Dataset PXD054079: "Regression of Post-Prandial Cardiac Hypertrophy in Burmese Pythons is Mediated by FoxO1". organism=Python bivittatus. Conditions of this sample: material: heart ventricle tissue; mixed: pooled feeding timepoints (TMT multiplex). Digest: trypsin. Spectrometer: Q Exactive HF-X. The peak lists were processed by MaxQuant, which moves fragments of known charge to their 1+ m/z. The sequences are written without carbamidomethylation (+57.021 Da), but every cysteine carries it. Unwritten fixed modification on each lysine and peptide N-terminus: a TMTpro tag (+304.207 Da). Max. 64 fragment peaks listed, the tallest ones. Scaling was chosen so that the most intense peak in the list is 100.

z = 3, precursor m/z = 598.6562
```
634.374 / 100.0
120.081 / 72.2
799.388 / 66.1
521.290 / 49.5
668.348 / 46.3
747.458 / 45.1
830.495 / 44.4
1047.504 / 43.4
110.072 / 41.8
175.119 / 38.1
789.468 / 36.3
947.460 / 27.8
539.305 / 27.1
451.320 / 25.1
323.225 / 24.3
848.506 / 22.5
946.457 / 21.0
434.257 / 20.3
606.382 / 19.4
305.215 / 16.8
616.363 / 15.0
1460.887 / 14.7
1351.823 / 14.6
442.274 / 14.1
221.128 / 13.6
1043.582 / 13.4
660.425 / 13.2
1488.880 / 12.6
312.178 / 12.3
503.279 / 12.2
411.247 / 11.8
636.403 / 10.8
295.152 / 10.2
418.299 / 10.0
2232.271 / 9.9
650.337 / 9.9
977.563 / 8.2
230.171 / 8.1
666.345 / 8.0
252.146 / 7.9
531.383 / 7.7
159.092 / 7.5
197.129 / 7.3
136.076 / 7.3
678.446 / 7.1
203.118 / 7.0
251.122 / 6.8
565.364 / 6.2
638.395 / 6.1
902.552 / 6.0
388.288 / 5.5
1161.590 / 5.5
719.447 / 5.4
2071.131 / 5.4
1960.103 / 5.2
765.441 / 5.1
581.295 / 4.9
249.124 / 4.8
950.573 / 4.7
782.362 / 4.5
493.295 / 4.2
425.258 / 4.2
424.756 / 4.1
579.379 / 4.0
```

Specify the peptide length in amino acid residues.
Residue count: 12.

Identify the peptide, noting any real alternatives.
ESLLTFMEQVHR 99%

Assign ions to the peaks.
175.119 → y1
312.178 → y2
411.247 → y3
539.305 → y4
668.348 → y5
799.388 → y6
946.457 → y7
1047.504 → y8
434.257 → b1
521.290 → b2
634.374 → b3
747.458 → b4
848.506 → b5
295.152 → y2-17
650.337 → y5-18
782.362 → y6-17
503.279 → b2-18
616.363 → b3-18
830.495 → b5-18
977.563 → b6-18
493.295 → a2
606.382 → a3
221.128 → int(TF-28)
249.124 → int(TF)
110.072 → imm. H
120.081 → imm. F
305.215 → tag ion

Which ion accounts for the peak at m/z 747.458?
m/z 747.458 is identified as b4, representing the first 4 residues (ESLL), charge 1+.

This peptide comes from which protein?
Adipocyte enhancer-binding protein 1 (AEBP1, A0A9F2PL21), residues 943 to 954.

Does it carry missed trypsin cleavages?
No missed sites.

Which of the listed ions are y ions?
y1, y2, y3, y4, y5, y6, y7 and y8.